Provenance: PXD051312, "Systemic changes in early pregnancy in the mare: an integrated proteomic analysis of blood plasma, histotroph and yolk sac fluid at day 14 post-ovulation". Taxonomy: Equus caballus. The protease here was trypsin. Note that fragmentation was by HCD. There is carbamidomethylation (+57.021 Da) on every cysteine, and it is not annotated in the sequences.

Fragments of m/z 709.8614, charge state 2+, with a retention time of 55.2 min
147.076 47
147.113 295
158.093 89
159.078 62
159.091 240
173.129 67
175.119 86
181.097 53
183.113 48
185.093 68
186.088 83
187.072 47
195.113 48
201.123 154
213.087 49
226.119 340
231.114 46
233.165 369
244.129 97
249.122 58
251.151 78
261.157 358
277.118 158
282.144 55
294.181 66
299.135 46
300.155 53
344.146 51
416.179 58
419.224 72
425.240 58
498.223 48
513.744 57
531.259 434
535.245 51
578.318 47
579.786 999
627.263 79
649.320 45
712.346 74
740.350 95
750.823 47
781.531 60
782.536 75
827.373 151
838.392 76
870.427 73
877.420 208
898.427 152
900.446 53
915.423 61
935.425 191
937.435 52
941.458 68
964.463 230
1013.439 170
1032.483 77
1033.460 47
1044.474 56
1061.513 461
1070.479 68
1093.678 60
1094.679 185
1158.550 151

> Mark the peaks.
y1 147.113; y4 419.224; y8 877.420; y9 964.463; y10 1061.513; y10 2+ 531.259; y11 2+ 579.786; b2 261.157; b11 1158.550; y2-NH3 244.129; y10-NH3 1044.474; b7-H2O 740.350; a2 233.165; int AN-CO 158.093; int SA 159.078; int LS-CO 173.129; int LS-H2O 183.113; int PS 185.093; int AN 186.088; int PP 195.113; int LS 201.123; int PPS 282.144; int PPSSEE 627.263

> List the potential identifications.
{"LFPPSSEELSANK": "99%"}